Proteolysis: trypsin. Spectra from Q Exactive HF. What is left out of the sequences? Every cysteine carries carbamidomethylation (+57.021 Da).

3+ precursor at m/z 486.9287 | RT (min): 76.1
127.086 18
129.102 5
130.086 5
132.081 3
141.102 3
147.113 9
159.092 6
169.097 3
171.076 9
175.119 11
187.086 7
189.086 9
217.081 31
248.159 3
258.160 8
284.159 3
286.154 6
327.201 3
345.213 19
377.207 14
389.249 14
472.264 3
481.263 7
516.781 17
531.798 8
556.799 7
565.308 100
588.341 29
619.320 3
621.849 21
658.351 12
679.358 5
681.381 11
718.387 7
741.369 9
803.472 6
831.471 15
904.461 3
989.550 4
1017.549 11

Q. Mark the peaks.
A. {"175.119": "y1 +R", "389.249": "y3 +TL", "658.351": "y6 +PGD", "481.263": "y8 2+ +FR", "516.781": "y9 2+ +A", "565.308": "y10 2+ +P", "377.207": "y10 3+", "621.849": "y11 2+ +L", "679.358": "y12 2+ +D", "217.081": "b2 +TD", "556.799": "y10-NH3 2+", "189.086": "a2", "141.102": "int PA-CO", "169.097": "int PA", "472.264": "int PAFR"}

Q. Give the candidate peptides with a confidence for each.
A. TDLPAFRPGDTLR - 0.99